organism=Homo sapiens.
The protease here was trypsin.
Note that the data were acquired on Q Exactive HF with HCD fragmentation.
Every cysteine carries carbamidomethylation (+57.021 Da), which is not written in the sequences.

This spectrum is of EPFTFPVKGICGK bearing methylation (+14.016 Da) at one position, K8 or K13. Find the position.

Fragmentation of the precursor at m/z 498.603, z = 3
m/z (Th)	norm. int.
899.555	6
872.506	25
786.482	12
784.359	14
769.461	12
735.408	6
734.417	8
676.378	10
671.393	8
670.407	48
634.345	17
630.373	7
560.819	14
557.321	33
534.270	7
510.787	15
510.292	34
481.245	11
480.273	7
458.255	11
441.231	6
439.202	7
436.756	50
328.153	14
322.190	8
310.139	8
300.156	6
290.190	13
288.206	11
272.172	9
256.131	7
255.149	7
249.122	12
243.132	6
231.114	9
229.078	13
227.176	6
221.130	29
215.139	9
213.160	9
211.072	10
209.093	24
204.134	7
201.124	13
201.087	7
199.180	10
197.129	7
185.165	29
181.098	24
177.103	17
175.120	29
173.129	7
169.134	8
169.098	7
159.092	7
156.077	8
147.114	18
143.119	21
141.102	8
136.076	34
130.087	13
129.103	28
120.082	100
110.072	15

The modification is located at K8, i.e. EPFTFPVK[+14.0157]GICGK. A fit to y_1 at 147.114, y_2 at 204.134 and y_5 at 534.270 is obtained with K8 and not with K13.

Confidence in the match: probable
Marked peaks: 120.08 [imm(F)], 129.10 [y_1-H2O], 130.09 [y_1-NH3], 147.11 [y_1], 204.13 [y_2], 209.09 [b_2-H2O], 436.76 [y_8++], 510.29 [y_9++], 534.27 [y_5], 560.82 [y_10++], 634.35 [y_11++], 676.38 [y_6], 872.51 [y_8]